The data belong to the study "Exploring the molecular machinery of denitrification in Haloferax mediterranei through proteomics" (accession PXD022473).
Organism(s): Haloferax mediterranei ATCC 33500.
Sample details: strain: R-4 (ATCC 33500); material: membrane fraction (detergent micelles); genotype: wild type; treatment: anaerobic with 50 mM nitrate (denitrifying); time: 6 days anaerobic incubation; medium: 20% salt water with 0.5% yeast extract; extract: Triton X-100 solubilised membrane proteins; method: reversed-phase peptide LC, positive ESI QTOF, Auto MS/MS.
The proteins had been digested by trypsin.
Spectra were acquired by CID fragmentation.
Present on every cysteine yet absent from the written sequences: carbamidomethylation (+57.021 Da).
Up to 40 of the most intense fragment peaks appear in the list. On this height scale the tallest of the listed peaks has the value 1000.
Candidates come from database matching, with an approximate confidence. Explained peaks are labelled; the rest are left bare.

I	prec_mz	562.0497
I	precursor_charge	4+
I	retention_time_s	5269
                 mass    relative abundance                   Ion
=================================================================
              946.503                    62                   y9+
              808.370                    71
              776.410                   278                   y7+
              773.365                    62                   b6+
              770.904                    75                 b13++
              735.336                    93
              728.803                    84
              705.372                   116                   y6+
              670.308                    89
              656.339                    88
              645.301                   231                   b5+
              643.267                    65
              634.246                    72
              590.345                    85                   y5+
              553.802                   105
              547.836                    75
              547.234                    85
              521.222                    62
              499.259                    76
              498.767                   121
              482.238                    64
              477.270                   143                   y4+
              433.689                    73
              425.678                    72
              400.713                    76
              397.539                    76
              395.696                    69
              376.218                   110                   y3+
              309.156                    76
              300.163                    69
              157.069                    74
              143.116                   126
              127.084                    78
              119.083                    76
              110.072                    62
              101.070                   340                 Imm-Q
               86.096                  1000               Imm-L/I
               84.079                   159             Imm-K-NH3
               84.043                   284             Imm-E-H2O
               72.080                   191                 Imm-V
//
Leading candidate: MRDELQQVK(carb)QGIADLTTQK
Estimated confidence: 40%
Neutral mass: 2244.170 Da